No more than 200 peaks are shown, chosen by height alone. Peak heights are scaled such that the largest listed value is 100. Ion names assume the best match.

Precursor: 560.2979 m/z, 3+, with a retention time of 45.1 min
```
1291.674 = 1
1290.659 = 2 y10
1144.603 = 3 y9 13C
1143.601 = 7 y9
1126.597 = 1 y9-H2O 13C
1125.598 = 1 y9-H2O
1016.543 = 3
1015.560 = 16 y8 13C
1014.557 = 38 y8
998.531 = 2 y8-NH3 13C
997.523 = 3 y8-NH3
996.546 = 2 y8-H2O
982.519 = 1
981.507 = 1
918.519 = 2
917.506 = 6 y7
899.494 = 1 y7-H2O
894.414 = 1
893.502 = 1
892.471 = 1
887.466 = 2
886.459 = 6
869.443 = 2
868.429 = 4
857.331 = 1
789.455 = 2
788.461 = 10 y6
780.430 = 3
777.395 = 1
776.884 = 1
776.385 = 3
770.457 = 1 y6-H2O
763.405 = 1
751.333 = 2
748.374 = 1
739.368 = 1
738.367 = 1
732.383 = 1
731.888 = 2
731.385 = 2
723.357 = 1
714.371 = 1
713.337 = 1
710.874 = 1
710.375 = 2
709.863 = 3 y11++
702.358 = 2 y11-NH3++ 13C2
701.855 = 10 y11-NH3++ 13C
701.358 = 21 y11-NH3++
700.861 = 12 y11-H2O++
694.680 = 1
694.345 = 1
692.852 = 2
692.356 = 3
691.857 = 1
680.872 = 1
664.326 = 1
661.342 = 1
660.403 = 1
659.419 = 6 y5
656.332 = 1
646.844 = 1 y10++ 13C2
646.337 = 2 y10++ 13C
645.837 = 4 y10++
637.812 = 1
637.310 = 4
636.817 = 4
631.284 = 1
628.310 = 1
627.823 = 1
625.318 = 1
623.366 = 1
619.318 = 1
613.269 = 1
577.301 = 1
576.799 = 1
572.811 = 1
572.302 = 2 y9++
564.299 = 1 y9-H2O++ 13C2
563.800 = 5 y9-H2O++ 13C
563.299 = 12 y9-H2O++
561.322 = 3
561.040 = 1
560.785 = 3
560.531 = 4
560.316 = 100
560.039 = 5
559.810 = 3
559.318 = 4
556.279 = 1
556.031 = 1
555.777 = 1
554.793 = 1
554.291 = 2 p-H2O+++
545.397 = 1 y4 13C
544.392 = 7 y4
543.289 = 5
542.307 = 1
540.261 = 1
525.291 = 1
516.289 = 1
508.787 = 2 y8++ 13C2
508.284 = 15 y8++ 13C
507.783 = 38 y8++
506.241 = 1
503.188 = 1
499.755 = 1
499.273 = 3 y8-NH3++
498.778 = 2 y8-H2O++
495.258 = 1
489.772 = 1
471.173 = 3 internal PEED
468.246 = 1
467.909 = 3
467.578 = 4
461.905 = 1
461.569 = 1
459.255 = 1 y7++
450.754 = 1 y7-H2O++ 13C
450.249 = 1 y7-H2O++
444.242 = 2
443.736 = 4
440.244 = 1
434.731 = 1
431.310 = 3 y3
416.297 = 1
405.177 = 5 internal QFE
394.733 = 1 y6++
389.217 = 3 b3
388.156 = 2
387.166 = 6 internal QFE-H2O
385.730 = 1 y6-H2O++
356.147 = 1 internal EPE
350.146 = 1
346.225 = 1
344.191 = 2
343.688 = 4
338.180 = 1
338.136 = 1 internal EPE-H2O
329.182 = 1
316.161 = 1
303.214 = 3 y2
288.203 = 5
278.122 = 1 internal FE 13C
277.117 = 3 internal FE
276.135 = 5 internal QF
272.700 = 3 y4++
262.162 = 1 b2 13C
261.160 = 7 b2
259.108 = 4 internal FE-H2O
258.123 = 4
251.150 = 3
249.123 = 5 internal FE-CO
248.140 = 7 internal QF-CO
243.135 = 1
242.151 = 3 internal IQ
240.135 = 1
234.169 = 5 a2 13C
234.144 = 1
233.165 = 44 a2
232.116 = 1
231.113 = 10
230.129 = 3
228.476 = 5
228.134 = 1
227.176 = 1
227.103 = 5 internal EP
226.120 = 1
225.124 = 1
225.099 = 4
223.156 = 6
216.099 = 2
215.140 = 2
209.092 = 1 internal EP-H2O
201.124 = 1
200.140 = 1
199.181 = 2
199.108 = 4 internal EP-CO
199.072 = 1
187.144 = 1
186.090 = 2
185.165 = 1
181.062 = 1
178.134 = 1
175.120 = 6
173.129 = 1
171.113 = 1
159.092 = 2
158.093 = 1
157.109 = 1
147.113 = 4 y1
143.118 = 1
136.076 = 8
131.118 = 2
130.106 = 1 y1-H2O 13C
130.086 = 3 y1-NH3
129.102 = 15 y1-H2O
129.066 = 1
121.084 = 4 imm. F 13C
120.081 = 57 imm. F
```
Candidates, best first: {"FIQFEPEEDIKRK": "confident"}
PTMs: none; Theoretical neutral mass: 1677.8726 Da; Error: -0.4 ppm; Explained intensity: 57%; Bonds covered: 11 of 12; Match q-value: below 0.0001; Species: Homo sapiens; Residues the ladder does not order: F1-I2

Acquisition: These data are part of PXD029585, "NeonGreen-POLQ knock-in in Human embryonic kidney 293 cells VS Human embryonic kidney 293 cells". The analysed material came from Homo sapiens. Pull-down of endogenously NeonGreen-tagged DNA polymerase theta (Polθ) from nuclear extracts of HEK-293T knock-in cells to identify its binding partners, compared with the same beads incubated in extracts of untagged parental HEK cells. The study addresses how Polθ repairs DNA double-strand breaks in mitosis and interacts with homologous recombination proteins; three independent experiments were analysed. The sample: strain: HEK-293T; material: nuclear extract; extract: mNeonGreen-Trap immunoprecipitation. The peptides come from proteins digested with trypsin. Acquired on Orbitrap Exploris 480 with HCD.